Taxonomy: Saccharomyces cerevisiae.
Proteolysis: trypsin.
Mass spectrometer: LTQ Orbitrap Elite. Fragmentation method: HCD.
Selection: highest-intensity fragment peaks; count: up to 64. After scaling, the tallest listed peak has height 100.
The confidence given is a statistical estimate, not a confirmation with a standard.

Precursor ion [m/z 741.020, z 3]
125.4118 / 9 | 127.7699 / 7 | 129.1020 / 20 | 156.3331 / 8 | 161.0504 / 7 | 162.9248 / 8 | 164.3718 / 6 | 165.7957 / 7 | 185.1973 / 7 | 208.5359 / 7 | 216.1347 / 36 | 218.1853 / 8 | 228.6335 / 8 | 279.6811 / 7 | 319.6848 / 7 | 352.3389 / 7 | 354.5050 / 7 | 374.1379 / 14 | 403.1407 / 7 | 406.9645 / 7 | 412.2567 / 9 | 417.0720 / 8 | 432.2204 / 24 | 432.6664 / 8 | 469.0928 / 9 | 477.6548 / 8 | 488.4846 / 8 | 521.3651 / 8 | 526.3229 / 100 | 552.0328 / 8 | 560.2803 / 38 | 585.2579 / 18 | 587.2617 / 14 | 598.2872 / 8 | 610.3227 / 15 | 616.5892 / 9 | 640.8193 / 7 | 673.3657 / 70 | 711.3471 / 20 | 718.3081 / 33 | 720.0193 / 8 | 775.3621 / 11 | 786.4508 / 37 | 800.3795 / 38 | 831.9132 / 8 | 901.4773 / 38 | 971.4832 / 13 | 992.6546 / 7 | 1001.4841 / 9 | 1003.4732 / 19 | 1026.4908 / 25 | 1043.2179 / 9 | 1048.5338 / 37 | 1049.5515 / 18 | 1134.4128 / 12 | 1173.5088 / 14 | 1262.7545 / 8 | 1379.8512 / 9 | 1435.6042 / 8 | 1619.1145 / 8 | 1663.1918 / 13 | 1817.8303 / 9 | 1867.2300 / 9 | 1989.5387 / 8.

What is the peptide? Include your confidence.
SKPVSEGDPEM(ox)FDILQQER
Estimated confidence: very strong

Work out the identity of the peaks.
432.2204: y3, 560.2803: y4, 673.3657: y5, 786.4508: y6, 901.4773: y7, 1048.5338: y8, 598.2872: y9²⁺, 711.3471: y11²⁺, 1003.4732: y17²⁺, 216.1347: b2, 412.2567: b4, 800.3795: b8, 1026.4908: b10, 1173.5088: b11, 587.2617: b11²⁺, 1435.6042: b13, 718.3081: b13²⁺, 610.3227: b6-H2O, 374.1379: int(PEM(ox))

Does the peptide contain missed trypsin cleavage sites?
No missed sites.

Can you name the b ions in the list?
b2, b4, b8, b10, b11 and b13.

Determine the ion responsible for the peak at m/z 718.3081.
The peak at m/z 718.3081 is the ion b13²⁺, which here means the first 13 residues (SKPVSEGDPEMFD), charge 2+.